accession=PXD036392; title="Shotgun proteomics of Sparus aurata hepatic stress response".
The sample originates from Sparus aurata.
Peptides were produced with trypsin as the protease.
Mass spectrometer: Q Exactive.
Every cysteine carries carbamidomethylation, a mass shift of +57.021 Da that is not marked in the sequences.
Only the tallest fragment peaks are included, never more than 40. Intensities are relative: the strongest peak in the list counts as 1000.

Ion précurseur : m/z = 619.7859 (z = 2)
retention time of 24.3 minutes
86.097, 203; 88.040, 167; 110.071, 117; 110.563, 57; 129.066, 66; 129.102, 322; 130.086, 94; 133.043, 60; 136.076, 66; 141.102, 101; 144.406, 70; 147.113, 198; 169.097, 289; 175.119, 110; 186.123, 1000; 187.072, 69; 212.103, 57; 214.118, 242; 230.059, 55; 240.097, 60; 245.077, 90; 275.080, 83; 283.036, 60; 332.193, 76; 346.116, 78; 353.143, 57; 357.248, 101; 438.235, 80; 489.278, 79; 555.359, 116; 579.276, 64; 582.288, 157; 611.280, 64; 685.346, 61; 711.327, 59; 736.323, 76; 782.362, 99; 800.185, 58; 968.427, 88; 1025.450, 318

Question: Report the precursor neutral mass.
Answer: 1237.557 Da, calculated as (m/z − 1.00728) × 2.

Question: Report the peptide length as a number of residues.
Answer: It contains 13 residues.

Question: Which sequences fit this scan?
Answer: NVGGEAEGSGSFK
Posterior probability: 99%
Also possible: none found

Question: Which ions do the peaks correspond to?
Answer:
186.12  a2
129.10  y1-H2O
1025.45  y11
214.12  b2
147.11  y1
582.29  y6
782.36  y8
130.09  y1-NH3
968.43  y10
438.24  y4
187.07  int. GE
611.28  precursor-NH3++
711.33  y7

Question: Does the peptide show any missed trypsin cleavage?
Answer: Missed sites: 0.